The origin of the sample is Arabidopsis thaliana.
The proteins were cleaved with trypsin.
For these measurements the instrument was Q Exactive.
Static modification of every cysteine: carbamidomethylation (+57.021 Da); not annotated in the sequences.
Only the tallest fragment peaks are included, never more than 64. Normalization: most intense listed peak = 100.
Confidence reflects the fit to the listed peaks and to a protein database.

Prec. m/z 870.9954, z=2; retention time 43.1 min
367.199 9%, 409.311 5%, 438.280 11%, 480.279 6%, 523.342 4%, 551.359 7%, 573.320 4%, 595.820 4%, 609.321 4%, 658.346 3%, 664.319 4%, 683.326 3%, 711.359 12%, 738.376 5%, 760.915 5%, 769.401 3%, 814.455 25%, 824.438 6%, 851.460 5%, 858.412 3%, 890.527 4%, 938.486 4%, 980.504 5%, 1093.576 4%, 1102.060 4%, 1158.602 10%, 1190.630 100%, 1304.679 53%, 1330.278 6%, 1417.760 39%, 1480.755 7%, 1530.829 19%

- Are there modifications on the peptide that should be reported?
  No.

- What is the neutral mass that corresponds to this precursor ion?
  1739.976 Da, where the mass equals 2 times (m/z − 1.00728).

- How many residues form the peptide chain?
  15 residues.

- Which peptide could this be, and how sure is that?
  IPILNPLELEEIGYK
P(correct): 0.99
Could also be: none

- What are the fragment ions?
  y3+ = 367.199, y4+ = 480.279, b5+ = 551.359, y10++ = 595.820, y5+ = 609.321, internal-PLELEE = 711.359, y6+ = 738.376, y14++ = 814.455, y7+ = 851.460, b8+ = 890.527, y8+ = 980.504, y9+ = 1093.576, y10+ = 1190.630, y11+ = 1304.679, y12+ = 1417.760, y13+ = 1530.829